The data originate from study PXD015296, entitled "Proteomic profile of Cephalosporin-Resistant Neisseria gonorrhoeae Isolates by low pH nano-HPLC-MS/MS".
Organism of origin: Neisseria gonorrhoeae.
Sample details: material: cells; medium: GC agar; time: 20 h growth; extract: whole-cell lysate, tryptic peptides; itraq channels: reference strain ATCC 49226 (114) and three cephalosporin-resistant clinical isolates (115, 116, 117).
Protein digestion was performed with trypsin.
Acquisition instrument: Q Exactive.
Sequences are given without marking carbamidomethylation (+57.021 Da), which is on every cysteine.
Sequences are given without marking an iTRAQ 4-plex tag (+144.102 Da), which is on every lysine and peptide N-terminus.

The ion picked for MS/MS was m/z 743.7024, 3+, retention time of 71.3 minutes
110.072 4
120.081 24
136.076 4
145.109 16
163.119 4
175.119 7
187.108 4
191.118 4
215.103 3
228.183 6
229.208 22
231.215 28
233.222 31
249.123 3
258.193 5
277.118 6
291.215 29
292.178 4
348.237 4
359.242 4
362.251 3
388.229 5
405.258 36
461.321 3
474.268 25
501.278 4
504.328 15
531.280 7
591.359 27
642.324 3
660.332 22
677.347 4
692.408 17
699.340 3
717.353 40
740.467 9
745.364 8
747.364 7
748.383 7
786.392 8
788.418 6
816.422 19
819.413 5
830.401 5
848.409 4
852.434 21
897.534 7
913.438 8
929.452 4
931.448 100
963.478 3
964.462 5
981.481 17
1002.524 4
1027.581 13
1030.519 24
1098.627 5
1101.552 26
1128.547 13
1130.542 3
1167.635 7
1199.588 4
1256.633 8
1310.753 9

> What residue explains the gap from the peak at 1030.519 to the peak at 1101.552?
The gap amounts to 71.033; the matching residue is alanine (A) at residue mass 71.037.

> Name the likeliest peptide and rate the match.
LTN(+0.98)GEGVDVAFECTSVNK
Chance of being right: 0.99

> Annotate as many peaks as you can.
120.081 immonium F
145.109 intact tag
187.108 int. SV
215.103 int. VD
249.123 int. FE-CO
258.193 b1+
277.118 int. FE
291.215 y1+
359.242 b2+
388.229 y2-NH3+
405.258 y2+
474.268 b3+
504.328 y3+
591.359 y4+
642.324 b5-H2O+
660.332 b5+
692.408 y5+
699.340 b6-H2O+
717.353 b6+
816.422 b7+
852.434 y6+
913.438 b8-H2O+
931.448 b8+
963.478 y7-H2O+
964.462 y7-NH3+
981.481 y7+
1002.524 a9+
1030.519 b9+
1101.552 b10+
1128.547 y8+
1199.588 y9+

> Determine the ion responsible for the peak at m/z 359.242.
m/z 359.242 = b2+; the first 2 residues (LT), charge 1+.

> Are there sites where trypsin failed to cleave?
None were missed.